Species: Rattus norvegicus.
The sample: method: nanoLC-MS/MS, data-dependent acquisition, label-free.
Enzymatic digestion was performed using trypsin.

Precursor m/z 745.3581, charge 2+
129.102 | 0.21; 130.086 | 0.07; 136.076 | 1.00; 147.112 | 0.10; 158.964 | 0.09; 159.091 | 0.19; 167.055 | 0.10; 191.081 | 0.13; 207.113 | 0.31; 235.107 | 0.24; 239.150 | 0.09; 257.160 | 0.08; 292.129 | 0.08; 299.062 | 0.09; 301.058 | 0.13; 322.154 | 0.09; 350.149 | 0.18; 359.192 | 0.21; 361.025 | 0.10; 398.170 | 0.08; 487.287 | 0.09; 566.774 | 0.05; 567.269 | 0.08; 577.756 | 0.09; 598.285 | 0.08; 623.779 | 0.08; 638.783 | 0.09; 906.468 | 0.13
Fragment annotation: y1 at 147.112, y3 at 359.192, y4 at 487.287, y7 at 906.468, b2 at 235.107, b3 at 398.170, y1-H2O at 129.102, y1-NH3 at 130.086, a2 at 207.113, QK internal at 257.160, YQ internal at 292.129, YW-CO internal at 322.154, YW internal at 350.149, Imm-Y at 136.076, Imm-W at 159.091
Potential peptides:
* YAYWYQQKPDK - 0.99
Modifications: none
Cleavages seen: 6 of 10
Species: Rattus norvegicus
Precursor neutral mass: 1488.702 Da
Residues whose order the peaks leave open: Y1-A2, Y5-Q7, P9-D10